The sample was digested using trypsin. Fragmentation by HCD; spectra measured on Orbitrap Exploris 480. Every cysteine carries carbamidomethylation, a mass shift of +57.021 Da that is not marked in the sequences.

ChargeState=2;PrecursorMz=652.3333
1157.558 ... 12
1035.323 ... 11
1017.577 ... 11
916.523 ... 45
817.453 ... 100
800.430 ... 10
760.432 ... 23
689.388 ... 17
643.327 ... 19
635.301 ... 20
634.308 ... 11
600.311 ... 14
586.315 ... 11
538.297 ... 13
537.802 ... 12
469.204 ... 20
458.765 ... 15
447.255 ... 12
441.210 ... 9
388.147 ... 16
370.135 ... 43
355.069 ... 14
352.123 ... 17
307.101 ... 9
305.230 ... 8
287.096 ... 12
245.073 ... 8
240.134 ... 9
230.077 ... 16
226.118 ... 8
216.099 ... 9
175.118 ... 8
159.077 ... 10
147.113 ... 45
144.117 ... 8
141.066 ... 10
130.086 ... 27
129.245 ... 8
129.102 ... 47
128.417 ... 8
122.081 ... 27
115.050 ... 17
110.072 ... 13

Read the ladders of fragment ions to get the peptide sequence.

The uncharged mass of the precursor at m/z 652.3333 (2+) is 1302.652 Da.

y ions read from the C-terminal end; the starting point is water plus a proton (19.018):
y1 147.113: +128.095 = K
y ion 447.255: +300.142 = a gap that could be H + Y, or N + W
y ion 689.388: +242.133 = a gap that could be E + L/I, or K + N
y ion 760.432: +71.044 = A
y ion 817.453: +57.021 = G
y ion 916.523: +99.070 = V
y ion 1017.577: +101.054 = T
Going from the last y ion to the whole peptide (MH+): 286.08 = an open gap

From a start of one proton (1.007), the b ions read from the N-terminal end:
b ion 115.050: +114.043 = a mass that would fit N, or G + G
b ion 230.077: +115.027 = D
b ion 287.096: +57.019 = G
b ion 388.147: +101.051 = T
b ion 1157.558: +769.411 = an open gap
Delta mass, final b ion to full peptide (MH+ minus water): 128.09 = K

That gives (114.043 Da)DGTVGA(242.133 Da)(300.142 Da)K; these steps do not settle the rest.

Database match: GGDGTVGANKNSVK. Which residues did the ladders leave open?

114.043 Da is GG, whose residues add up to 114.043.
242.133 Da is NK, whose residues add up to 242.138.
300.142 Da is NSV, whose residues add up to 300.143.
The whole peptide comes to 1302.653 Da, against 1302.652 measured.

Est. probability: 99%
Fragment annotation: y1 = 147.113 | y4 = 447.255 | y6 = 689.388 | y7 = 760.432 | y8 = 817.453 | y9 = 916.523 | y9²⁺ = 458.765 | y10 = 1017.577 | y11²⁺ = 537.802 | b2 = 115.050 | b3 = 230.077 | b4 = 287.096 | b5 = 388.147 | b13 = 1157.558 | y1-H2O = 129.102 | y1-NH3 = 130.086 | y8-NH3 = 800.430 | y12-H2O²⁺ = 586.315 | b5-H2O = 370.135 | b6-H2O = 469.204 | precursor-H2O²⁺ = 643.327 | int. GT-H2O = 141.066 | int. GT = 159.077